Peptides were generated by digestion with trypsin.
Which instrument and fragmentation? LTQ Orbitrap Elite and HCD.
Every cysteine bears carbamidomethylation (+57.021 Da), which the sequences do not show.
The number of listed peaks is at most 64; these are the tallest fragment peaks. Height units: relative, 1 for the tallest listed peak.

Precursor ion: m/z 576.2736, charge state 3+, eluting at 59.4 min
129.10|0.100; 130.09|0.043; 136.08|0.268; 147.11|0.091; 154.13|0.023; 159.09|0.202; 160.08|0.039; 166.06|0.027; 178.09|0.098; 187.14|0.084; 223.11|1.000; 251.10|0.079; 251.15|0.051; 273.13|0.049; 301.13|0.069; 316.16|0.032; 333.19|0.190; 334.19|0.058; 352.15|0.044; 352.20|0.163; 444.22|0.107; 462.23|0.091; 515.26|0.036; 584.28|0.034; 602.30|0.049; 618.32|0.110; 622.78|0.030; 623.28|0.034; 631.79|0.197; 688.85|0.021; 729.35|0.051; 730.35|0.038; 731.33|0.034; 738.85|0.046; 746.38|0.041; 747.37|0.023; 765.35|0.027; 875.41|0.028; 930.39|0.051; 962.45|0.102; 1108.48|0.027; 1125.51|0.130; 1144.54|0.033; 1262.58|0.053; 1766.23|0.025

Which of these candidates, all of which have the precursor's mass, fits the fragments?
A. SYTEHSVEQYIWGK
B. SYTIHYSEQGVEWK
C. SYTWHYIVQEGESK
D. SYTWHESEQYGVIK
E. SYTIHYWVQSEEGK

(B)

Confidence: very strong, 99%
Marked peaks: y1-H2O at 129.10; y1-NH3 at 130.09; Imm-Y at 136.08; y1 at 147.11; Imm-W at 159.09; a2 at 223.11; b2 at 251.10; internal IH at 251.15; internal HY-CO at 273.13; internal HY at 301.13; y2-NH3 at 316.16; y2 at 333.19; b3 at 352.15; internal TIH at 352.20; y3-H2O at 444.22; y3 at 462.23; internal YTIH at 515.26; b5-H2O at 584.28; b5 at 602.30; y5 at 618.32; y10-H2O^2 at 622.78; y10-NH3^2 at 623.28; y10^2 at 631.79; y6-NH3 at 729.35; y12-NH3^2 at 730.35; y12^2 at 738.85; y6 at 746.38; b6 at 765.35; y8 at 962.45; y9-NH3 at 1108.48; y9 at 1125.51; y10 at 1262.58